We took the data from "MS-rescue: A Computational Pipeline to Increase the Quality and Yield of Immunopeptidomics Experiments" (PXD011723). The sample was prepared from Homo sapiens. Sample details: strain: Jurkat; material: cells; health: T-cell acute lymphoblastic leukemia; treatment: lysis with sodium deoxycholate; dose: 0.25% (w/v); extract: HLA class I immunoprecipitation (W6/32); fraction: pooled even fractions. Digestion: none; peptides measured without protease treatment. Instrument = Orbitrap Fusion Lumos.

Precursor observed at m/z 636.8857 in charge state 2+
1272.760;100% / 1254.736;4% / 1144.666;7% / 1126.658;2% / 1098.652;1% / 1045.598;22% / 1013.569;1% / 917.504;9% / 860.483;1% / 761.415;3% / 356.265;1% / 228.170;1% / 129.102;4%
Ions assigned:
* 761.415 = y(7)
* 860.483 = y(8)
* 917.504 = y(9)
* 1045.598 = y(10)
* 1144.666 = y(11)
* 228.170 = b(2)
* 356.265 = b(3)
* 1013.569 = b(10)
* 1126.658 = b(11)
* 129.102 = y(1)-18
* 1272.760 = precursor
Leading candidate: KVKGVTNQTGLK
ID confidence: 99%
Lower-ranked matches: none
Chemical formula: C55H101N17O17; Monoisotopic mass: 1271.7561 Da; Precursor error: +0.6 ppm; Share of listed intensity explained: 97%; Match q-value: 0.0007; Taxon: Homo sapiens; Order taken from the database: T6-G10